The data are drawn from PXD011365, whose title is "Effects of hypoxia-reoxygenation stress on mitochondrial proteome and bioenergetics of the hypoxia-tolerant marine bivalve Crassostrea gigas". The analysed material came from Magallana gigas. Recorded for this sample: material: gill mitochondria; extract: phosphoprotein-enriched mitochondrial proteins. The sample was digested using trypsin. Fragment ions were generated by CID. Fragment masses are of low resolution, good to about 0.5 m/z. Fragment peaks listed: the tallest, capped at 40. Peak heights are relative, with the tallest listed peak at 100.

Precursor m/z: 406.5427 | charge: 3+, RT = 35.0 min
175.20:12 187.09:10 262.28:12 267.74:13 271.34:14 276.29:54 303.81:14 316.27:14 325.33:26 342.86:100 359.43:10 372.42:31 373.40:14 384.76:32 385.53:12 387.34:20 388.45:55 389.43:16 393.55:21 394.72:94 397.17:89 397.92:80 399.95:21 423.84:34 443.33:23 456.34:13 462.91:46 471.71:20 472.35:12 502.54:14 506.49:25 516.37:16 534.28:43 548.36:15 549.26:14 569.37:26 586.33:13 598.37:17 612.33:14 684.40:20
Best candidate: LRADLDEETR (0.95)
Mods: none | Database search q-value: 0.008 | Observed mass: 1216.606 Da
Fragment assignments: y1 175.20; y2 276.29; y4 534.28; y4++ 267.74; y5++ 325.33; b4 456.34; b5 569.37; b6 684.40; b6++ 342.86; b8++ 471.71; b8-H2O++ 462.91